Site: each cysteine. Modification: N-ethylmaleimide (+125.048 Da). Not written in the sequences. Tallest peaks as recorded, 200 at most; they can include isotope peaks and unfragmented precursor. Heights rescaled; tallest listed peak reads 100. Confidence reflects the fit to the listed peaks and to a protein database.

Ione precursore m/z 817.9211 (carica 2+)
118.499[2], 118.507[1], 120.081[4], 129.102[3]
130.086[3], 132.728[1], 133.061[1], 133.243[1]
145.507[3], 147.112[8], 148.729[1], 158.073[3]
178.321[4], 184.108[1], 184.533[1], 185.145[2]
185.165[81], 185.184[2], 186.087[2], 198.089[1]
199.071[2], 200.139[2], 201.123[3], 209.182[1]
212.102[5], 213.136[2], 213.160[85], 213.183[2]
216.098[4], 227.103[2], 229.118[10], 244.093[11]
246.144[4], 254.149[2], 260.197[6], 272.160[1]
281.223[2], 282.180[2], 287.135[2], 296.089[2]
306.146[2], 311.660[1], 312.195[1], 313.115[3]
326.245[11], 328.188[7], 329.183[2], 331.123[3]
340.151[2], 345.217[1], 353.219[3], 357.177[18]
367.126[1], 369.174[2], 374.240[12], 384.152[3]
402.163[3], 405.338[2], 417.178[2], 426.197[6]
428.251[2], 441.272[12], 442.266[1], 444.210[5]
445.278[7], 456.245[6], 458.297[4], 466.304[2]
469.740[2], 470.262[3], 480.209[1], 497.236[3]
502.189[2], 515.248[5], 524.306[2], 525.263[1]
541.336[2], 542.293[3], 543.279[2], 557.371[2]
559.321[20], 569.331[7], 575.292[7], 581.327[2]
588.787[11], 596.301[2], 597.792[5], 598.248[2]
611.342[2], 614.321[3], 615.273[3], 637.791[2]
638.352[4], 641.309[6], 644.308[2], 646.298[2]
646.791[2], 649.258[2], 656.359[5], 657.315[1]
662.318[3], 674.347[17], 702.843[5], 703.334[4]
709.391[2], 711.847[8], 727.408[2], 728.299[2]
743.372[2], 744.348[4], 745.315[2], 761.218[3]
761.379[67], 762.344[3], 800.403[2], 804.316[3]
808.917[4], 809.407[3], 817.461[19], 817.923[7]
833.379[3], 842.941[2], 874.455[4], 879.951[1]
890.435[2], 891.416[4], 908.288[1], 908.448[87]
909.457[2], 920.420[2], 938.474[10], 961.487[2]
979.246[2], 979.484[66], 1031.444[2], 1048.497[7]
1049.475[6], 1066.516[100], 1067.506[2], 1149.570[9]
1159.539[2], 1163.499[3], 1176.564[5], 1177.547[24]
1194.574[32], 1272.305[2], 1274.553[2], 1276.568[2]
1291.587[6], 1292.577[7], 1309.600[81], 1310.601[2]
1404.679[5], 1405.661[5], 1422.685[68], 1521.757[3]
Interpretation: IVLDQSAFSDNANLK
ID confidence: 0.99
Molecular formula: C71H115N19O25 | Calculated mass: 1633.8312 Da | Precursor error: -2.1 ppm | Share of listed intensity explained: 81% | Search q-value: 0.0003
Peak annotations:
y1: 147.11
y2: 260.20
y3: 374.24
y4: 445.28
y5: 559.32
y6: 674.35
y7: 761.38
y8: 908.45
y9: 979.48
y10: 1066.52
y11: 1194.57
y11(2+): 597.79
y12: 1309.60
y13: 1422.69
y13(2+): 711.85
y14: 1521.76
b2: 213.16
b3: 326.25
b4: 441.27
b5: 569.33
b6: 656.36
y1-H2O: 129.10
y1-NH3: 130.09
y4-NH3: 428.25
y5-NH3: 542.29
y6-NH3: 657.32
y7-H2O: 743.37
y7-NH3: 744.35
y8-H2O: 890.44
y8-NH3: 891.42
y10-H2O: 1048.50
y11-H2O: 1176.56
y11-NH3: 1177.55
y11-H2O(2+): 588.79
y12-H2O: 1291.59
y12-NH3: 1292.58
y12-H2O(2+): 646.30
y12-NH3(2+): 646.79
y13-H2O: 1404.68
y13-NH3: 1405.66
y13-H2O(2+): 702.84
y13-NH3(2+): 703.33
b6-H2O: 638.35
b7-H2O: 709.39
a2: 185.17
a5: 541.34
precursor-H2O(2+): 808.92
precursor-NH3(2+): 809.41
precursor(2+): 817.92
int(NA): 186.09
int(QS-H2O): 198.09
int(LD-CO): 201.12
int(QS): 216.10
int(LD): 229.12
int(DQ): 244.09
int(QSA): 287.14
int(SAF): 306.15
int(DQS-H2O): 313.12
int(VLD): 328.19
int(DQS): 331.12
int(LDQ): 357.18
int(DQSA): 402.16
int(LDQS): 444.21
int(VLDQ): 456.25
imm. F: 120.08
y8 M+1: 909.46
y12 M+1: 1310.60

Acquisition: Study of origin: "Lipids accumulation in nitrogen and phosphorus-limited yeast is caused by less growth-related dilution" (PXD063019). Species listed for the study: Yarrowia lipolytica and Rhodotorula toruloides. Recorded for this sample: strain: IFO0880; material: cells; method: label-free data-dependent acquisition, Orbitrap Fusion Lumos. Proteins were proteolysed with trypsin. Method used for fragmentation: HCD.